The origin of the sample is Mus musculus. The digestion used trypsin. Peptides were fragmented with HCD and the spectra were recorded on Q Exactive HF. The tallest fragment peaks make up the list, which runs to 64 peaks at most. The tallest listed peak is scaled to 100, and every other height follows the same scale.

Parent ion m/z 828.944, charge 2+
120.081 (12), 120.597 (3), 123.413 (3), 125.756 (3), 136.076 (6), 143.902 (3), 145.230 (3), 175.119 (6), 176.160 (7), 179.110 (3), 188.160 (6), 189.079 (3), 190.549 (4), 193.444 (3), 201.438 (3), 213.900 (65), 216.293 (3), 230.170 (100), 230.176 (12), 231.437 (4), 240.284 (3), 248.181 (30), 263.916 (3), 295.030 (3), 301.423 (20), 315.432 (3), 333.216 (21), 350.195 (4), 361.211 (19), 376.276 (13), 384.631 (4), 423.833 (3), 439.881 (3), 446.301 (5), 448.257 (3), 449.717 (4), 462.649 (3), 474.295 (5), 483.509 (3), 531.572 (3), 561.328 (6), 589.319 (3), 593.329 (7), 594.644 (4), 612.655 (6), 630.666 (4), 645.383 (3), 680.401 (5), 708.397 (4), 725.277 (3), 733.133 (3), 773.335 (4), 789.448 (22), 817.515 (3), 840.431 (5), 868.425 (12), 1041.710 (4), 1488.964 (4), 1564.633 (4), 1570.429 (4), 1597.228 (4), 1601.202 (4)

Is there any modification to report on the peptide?
Yes - a TMT 6/10/11-plex tag on the N-terminus, carbamidomethylation on C5, carbamidomethylation on C8 and a TMT 6/10/11-plex tag on K10.

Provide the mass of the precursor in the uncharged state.
From (m/z − 1.00728) × 2 we get 1655.873 Da.

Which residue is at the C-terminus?
K, lysine.

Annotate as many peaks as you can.
376.276 y1 +K[TMT6plex], 593.329 y3 +C[Carbamidomethyl]G, 789.448 y5 +PV, 361.211 b1 +[TMT6plex]-M, 474.295 b2 +I, 561.328 b3 +S, 708.397 b4 +F, 868.425 b5 +C[Carbamidomethyl], 333.216 a1, 446.301 a2, 680.401 a4, 840.431 a5, 120.081 F immonium, 230.170 whole tag

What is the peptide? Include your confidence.
[TMT6plex]-MISFC[Carbamidomethyl]PVC[Carbamidomethyl]GK[TMT6plex] [highly likely]

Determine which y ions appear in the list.
y1, y3 and y5.

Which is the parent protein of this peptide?
Serine/threonine-protein kinase VRK3 (Vrk3, Q8K3G5), residues 1 to 10.

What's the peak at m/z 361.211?
The peak at m/z 361.211 is the ion b1, which here means the first residue (M), charge 1+.